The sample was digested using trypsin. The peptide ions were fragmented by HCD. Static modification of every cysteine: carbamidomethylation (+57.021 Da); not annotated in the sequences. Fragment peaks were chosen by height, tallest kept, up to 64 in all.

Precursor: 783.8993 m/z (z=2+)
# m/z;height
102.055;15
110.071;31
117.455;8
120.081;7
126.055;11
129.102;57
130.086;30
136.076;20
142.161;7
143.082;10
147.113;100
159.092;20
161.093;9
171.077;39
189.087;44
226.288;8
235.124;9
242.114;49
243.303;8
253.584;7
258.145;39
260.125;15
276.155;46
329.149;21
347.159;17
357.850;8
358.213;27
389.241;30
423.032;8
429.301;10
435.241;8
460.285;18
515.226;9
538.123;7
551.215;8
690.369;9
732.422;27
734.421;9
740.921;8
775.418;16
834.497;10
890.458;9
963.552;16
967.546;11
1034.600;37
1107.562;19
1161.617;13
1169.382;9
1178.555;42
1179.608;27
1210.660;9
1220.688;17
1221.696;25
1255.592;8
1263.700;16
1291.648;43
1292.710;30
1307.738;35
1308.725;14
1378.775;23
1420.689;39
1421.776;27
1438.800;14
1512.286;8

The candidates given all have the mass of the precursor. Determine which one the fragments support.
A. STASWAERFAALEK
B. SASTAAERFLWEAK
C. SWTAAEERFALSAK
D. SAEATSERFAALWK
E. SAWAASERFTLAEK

A
The counts of b and y ions that match are 11 for A, 3 for B, 2 for C, 2 for D and 5 for E.

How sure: 99%
Fragment annotation:
  102.055 imm(E)
  120.081 imm(F)
  129.102 y1-H2O
  130.086 y1-NH3
  143.082 internal-AA
  147.113 y1
  159.092 imm(W)
  161.093 a2
  171.077 b2-H2O
  189.087 b2
  242.114 b3-H2O
  258.145 y2-H2O
  260.125 b3
  276.155 y2
  329.149 b4-H2O
  347.159 b4
  389.241 y3
  460.285 y4
  515.226 b5-H2O
  834.497 y7
  1178.555 b11
  1291.648 b12
  1420.689 b13